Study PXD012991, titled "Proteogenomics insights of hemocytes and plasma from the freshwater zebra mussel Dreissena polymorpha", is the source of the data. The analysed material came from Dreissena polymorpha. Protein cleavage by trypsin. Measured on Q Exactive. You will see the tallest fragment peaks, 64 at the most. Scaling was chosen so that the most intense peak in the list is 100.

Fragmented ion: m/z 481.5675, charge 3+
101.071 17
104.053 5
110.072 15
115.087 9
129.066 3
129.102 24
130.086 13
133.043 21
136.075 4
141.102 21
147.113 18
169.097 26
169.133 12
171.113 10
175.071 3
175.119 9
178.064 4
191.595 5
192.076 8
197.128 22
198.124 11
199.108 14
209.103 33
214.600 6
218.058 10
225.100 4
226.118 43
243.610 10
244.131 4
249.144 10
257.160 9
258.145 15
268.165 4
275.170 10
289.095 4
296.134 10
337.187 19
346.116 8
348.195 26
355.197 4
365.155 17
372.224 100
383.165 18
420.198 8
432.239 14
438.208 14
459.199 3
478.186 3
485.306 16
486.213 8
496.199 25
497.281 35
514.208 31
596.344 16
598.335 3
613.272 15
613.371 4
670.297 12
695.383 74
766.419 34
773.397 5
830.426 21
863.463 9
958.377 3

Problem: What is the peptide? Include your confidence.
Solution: AHSSMVGC(+57.02)QLPQK
Chance of being right: 99%

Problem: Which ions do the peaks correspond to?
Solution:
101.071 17 imm. Q
104.053 5 imm. M
110.072 15 imm. H
115.087 9 none
129.066 3 none
129.102 24 y1-H2O+
130.086 13 y1-NH3+
133.043 21 imm. C(cam)
136.075 4 none
141.102 21 none
147.113 18 y1+
169.097 26 none
169.133 12 none
171.113 10 none
175.071 3 internal-SS
175.119 9 none
178.064 4 none
191.595 5 none
192.076 8 none
197.128 22 none
198.124 11 internal-PQ-CO
199.108 14 none
209.103 33 b2+
214.600 6 none
218.058 10 internal-GC(+57.02)
225.100 4 internal-HS
226.118 43 internal-PQ
243.610 10 none
244.131 4 none
249.144 10 none
257.160 9 y2-H2O+
258.145 15 y2-NH3+
268.165 4 none
275.170 10 y2+
289.095 4 internal-C(+57.02)Q
296.134 10 b3+
337.187 19 none
346.116 8 internal-GC(+57.02)Q
348.195 26 none
355.197 4 y3-NH3+
365.155 17 b4-H2O+
372.224 100 y3+
383.165 18 b4+
420.198 8 none
432.239 14 none
438.208 14 none
459.199 3 internal-GC(+57.02)QL
478.186 3 none
485.306 16 y4+
486.213 8 a5+
496.199 25 b5-H2O+
497.281 35 none
514.208 31 b5+
596.344 16 y5-NH3+
598.335 3 none
613.272 15 b6+
613.371 4 y5+
670.297 12 b7+
695.383 74 none
766.419 34 none
773.397 5 y6+
830.426 21 y7+
863.463 9 none
958.377 3 b9+

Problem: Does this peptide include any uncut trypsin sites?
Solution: There are none.